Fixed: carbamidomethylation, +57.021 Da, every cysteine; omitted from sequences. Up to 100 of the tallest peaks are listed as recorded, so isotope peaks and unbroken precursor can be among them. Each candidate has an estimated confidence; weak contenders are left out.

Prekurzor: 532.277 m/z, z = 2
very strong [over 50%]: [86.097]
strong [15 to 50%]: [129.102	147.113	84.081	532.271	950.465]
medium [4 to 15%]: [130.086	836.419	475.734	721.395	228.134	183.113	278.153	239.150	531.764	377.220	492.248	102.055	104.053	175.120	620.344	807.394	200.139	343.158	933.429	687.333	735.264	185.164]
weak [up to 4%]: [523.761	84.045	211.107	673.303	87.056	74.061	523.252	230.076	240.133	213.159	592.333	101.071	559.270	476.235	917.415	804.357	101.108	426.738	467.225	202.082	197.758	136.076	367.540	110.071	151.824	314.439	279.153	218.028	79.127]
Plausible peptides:
* INDTKDVMK | confident, 99%
Modifications: none
Bond coverage: 8 of 8
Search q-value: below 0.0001
Stretches of unproven order: none
Labelled peaks: immonium T 74.061 | immonium K-NH3 84.081 | immonium L/I 86.097 | immonium N 87.056 | immonium K 101.108 | immonium M 104.053 | y1-H2O 129.102 | y1-NH3 130.086 | y1 147.113 | a2 200.139 | internal-ND-CO 202.082 | b2-NH3 211.107 | b2 228.134 | internal-ND 230.076 | y2 278.153 | b3 343.158 | y3 377.220 | y8-NH3++ 467.225 | y8++ 475.734 | y8++ iso1 476.235 | y4 492.248 | p-NH3++ 523.761 | y5 620.344 | b6 687.333 | y6 721.395 | y7 836.419 | y8-NH3 933.429 | y8 950.465

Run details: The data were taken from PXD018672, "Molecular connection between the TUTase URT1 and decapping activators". The sample is from Arabidopsis thaliana. Peptides were produced with trypsin as the protease.